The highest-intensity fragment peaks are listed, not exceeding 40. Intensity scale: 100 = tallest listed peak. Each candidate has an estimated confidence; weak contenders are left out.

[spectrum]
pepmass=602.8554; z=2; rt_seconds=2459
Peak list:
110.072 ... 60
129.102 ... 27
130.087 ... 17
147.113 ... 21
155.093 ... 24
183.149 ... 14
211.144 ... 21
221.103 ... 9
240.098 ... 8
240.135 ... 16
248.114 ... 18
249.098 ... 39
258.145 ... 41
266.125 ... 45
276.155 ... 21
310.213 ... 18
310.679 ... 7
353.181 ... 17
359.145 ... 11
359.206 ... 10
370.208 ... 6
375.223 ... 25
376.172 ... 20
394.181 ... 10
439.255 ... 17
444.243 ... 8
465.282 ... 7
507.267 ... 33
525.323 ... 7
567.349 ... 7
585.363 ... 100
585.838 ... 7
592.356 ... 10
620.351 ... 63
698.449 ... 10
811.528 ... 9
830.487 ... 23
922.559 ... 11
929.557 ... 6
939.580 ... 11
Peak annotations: 147.113: y1, 276.155: y2, 375.223: y3, 585.363: y5, 698.449: y6, 811.528: y7, 939.580: y8, 266.125: b2, 394.181: b3, 507.267: b4, 620.351: b5, 310.679: b5^2, 359.206: b6^2, 830.487: b7, 929.557: b8, 465.282: b8^2, 129.102: y1-18, 130.087: y1-17, 258.145: y2-18, 567.349: y5-18, 922.559: y8-17, 525.323: y9-18^2, 248.114: b2-18, 249.098: b2-17, 376.172: b3-18, 592.356: a5, 183.149: internal IP-28, 211.144: internal IP, 310.213: internal PLV, 370.208: internal QQL, 439.255: internal PLVE, 110.072: imm H
Leading candidate: HQQLIPLVEK
Certainty: 0.99
Also possible: none
Modified residues: none
Formula: C55H93N15O15
Precursor error: -1.1 ppm
Matched intensity: 88%
Protein match: Ubiquitin carboxyl-terminal hydrolase isozyme L5 (UCHL5, Q9Y5K5)
Protein's organism: Homo sapiens

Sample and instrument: Organism of origin: Homo sapiens. How were the ions fragmented? By HCD.